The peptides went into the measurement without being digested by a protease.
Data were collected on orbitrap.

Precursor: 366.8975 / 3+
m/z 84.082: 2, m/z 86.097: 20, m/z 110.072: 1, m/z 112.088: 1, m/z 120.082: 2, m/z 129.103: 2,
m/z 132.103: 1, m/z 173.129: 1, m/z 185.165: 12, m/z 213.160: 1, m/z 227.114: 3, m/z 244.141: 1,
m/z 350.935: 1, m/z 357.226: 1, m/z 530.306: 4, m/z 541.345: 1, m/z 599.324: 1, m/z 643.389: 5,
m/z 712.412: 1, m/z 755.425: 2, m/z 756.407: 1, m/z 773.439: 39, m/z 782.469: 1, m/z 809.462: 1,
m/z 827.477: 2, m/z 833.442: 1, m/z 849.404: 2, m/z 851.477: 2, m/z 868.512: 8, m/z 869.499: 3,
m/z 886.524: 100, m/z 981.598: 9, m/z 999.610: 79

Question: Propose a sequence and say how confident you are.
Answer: VLSRINQRL - 99%

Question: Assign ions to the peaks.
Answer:
immonium L/I: 86.097
immonium R-17: 112.088
y1: 132.103
a2: 185.165
b2: 213.160
int(SR): 244.141
int(LSR): 357.226
y4: 530.306
y5: 643.389
y6-17: 782.469
y7-18: 868.512
y7-17: 869.499
y7: 886.524
y8-18: 981.598
y8: 999.610

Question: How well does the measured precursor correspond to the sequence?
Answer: The deviation from the calculated m/z of 366.8963 is +3.4 ppm.

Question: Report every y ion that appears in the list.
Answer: y1, y4, y5, y7 and y8.

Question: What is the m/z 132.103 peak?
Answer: At m/z 132.103 the ion is y1, which denotes the last residue (L), charge 1+.

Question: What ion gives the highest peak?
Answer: The signal at m/z 886.524 corresponds to y7, namely the last 7 residues (SRINQRL), charge 1+.